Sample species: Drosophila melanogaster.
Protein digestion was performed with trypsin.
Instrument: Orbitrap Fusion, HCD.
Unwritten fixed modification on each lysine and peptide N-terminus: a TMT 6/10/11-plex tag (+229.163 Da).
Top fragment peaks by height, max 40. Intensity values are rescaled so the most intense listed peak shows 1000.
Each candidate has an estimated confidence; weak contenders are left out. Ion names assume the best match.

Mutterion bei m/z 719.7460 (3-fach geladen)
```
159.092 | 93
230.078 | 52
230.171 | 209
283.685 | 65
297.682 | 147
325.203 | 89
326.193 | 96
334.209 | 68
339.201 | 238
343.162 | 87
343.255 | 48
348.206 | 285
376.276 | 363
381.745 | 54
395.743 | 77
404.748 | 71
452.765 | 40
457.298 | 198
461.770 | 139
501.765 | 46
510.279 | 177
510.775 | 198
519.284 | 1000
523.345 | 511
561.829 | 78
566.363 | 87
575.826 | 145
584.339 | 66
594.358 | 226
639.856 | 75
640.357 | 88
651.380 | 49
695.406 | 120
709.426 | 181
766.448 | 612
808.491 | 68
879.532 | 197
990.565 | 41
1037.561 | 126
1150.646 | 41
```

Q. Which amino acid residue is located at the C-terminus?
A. Lysine, written K.

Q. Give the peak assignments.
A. y1+ (376.276); y2+ (523.345); y3+ (709.426); y4+ (766.448); y5+ (879.532); b1+ (343.255); b2+ (457.298); b3+ (594.358); b3++ (297.682); b4+ (695.406); b4++ (348.206); b5+ (808.491); b5++ (404.748); b6++ (461.770); b7+ (1037.561); b7++ (519.284); b8+ (1150.646); b8++ (575.826); b9++ (639.856); y6-NH3+ (990.565); b4-H2O++ (339.201); b5-H2O++ (395.743); b6-H2O++ (452.765); b7-H2O++ (510.279); b7-NH3++ (510.775); a3+ (566.363); int. ND (230.078); int. LND (343.162); immonium W (159.092); cleaved tag (230.171); b9++ M+1 (640.357)

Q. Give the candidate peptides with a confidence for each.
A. LNHTLNDLQIGWFK
Assignment confidence: 99%

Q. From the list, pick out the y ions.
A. y1, y2, y3, y4 and y5.

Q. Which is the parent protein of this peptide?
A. Aconitate hydratase, mitochondrial (mAcon1, Q9VIE8), residues 761 to 774.

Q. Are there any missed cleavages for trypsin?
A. No, none.